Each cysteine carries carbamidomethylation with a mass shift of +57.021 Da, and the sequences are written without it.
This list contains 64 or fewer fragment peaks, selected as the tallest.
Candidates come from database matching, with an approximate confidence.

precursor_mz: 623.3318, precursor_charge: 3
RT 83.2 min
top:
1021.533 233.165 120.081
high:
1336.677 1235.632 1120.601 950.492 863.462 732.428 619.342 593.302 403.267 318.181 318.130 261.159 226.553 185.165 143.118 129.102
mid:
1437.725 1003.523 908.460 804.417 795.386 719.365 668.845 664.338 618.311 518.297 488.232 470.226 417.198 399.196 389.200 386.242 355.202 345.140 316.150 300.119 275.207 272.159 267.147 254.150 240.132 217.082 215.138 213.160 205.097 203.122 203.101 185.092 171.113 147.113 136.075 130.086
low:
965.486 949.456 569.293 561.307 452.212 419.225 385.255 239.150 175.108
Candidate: IFGITTDVASMITDQKK
Certainty: 99%
Other possibilities: -
Modifications: none; Explained intensity: 82%; Bond coverage: 15 of 16; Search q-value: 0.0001; From protein: ABC-type maltose transport systems, permease component (Ferpe_0982, H9UC49); Location: 440-456; Neutral mass: 1866.974 Da; Order taken from the database: I1-F2
Fragment ions:
120.081	immonium F
233.165	a2
1021.533	y9
950.492	y8
318.181	b3
261.159	b2
619.342	y5
143.118	int(GI-CO)
318.130	int(TTD)
129.102	y1-H2O
1235.632	y11
732.428	y6
1120.601	y10
403.267	y3
863.462	y7
1336.677	y12
171.113	int(GI)
719.365	y13²⁺
272.159	int(GIT)
1437.725	y13
300.119	int(TTD-H2O)
147.113	y1
518.297	y4
804.417	y15²⁺
185.092	int(TT-H2O)
215.138	int(IT)
275.207	y2
668.845	y12²⁺
130.086	y1-NH3
417.198	int(TTDV)
203.101	int(TT)
205.097	int(FG)
316.150	int(TDV)
386.242	y3-NH3
345.140	int(TDQ)
254.150	int(GIT-H2O)
217.082	int(TD)
618.311	y11²⁺
1003.523	y9-H2O
175.108	int(TT-CO)
419.225	int(FGIT)
385.255	y3-H2O
Another precursor seems to contribute: LVSDMDALILMAPPHDK, 3+, precursor 622.65. Ions: b2 213.160, y3 399.196, y5 593.302, y6 664.338, y7 795.386, y8 908.460

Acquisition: The origin of the sample is Fervidobacterium pennivorans DSM 9078. Recorded for this sample: strain: DSM 9078; genome: CP003260. The protease here was trypsin. Spectrometer: Orbitrap Exploris 480.